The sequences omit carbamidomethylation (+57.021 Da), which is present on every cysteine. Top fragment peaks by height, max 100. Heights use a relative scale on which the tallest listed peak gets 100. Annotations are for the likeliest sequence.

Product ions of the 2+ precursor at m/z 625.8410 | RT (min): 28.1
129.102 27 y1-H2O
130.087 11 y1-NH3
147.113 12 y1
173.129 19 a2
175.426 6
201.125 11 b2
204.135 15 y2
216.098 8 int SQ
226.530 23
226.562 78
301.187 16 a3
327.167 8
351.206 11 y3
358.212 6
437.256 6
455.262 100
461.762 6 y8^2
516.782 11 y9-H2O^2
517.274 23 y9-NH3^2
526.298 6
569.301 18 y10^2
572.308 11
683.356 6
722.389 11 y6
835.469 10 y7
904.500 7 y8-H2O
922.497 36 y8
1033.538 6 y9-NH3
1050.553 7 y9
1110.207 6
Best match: LSQSLNKEFGK - almost certain
Molecular formula: C55H91N15O18; Theoretical neutral mass: 1249.6667 Da; Error: +0.6 ppm; Observed mass: 1249.667 Da

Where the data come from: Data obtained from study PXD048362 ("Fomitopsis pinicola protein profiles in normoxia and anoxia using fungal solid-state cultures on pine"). Organism(s): Fomitopsis pinicola. The proteins were cleaved with trypsin. MS/MS acquired on Orbitrap Exploris 480.